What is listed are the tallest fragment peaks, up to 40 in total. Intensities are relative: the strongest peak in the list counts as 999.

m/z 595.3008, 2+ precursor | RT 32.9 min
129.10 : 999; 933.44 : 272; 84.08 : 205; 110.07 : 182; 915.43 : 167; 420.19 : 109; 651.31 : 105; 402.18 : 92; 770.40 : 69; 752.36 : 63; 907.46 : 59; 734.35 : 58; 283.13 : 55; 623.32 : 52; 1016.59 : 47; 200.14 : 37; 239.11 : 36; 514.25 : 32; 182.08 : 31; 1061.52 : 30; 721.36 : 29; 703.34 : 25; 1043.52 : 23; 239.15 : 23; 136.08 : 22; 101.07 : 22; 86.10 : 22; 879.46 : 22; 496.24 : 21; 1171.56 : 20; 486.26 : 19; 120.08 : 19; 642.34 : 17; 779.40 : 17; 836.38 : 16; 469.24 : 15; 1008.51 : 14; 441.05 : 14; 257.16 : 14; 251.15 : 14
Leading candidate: GAKPDSTLHTY (prob. 0.99)
Calculated monoisotopic mass: 1188.5775 Da; Share of listed intensity explained: 56%; Backbone bonds with an ion: 7 of 10; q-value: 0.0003; Source protein: Transmembrane protein 214 (TMEM214, Q6NUQ4); Species: Homo sapiens; Residues whose order the peaks leave open: G1-A2, S6-L8
Explained peaks: K-NH3 immonium = 84.08; L/I immonium = 86.10; a2 = 101.07; H immonium = 110.07; Y immonium = 136.08; y1 = 182.08; int AK = 200.14; int HT = 239.11; b3-H2O = 239.15; int LH = 251.15; b3 = 257.16; y2 = 283.13; y3-H2O = 402.18; y3 = 420.19; b5 = 469.24; b10-NH3²⁺ = 496.24; int PDSTL = 514.25; int PDSTLH = 651.31; y6-H2O = 703.34; y6 = 721.36; b8 = 770.40; y7 = 836.38; b9 = 907.46; y8-H2O = 915.43; y8 = 933.44; b10 = 1008.51; y9-H2O = 1043.52; y9 = 1061.52

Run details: Taxonomy: Homo sapiens. Conditions of this sample: extract: MHC class I immunoprecipitated peptides. The experiment did not involve protease digestion of the sample. Acquisition was done on orbitrap.